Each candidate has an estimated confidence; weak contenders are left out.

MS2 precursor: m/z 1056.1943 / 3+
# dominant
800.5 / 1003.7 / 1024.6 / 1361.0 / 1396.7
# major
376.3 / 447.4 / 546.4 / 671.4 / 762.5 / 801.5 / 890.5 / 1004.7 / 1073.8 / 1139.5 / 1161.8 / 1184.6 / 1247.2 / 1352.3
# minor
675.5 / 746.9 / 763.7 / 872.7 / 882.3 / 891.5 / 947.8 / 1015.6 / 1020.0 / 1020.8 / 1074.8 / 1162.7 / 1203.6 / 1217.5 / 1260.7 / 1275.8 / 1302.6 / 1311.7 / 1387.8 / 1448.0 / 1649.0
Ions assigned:
376.3  y1
447.4  y2
546.4  y3
671.4  b4
675.5  y4
746.9  y12++
762.5  y5
763.7  y5 iso1
800.5  b5
801.5  b5 iso1
872.7  b14-H2O++
890.5  y6
891.5  y6 iso1
1003.7  y7
1073.8  b18-H2O++
1139.5  b19++
1161.8  y9
1162.7  y9 iso1
1184.6  y20++
1260.7  b9
1361.0  b23++
Best match: (tmt)-QLAEEPM(ox)DTDQGNSMLSAIQSEVAK(tmt) [moderate] or (tmt)-QLAEEPMDTDQGNSM(ox)LSAIQSEVAK(tmt) [very low]
The site of the modification is ambiguous.
Species: Homo sapiens
Measured neutral mass: 3165.561 Da

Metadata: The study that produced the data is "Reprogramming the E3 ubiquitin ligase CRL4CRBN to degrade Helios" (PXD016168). Species: Homo sapiens. The sample: run type: fraction series; strain: Jurkat; material: cells; health: T-cell acute lymphoblastic leukemia cell line; time: 4 hours; tmt channels: vehicle (DMSO) x3, ALV1 1 µM, ALV2 1 µM; fraction: 19. Enzyme used for proteolysis: trypsin. Spectra were acquired by CID fragmentation; the instrument was Orbitrap Fusion Lumos. Expect fragment mass errors of up to 0.5 m/z.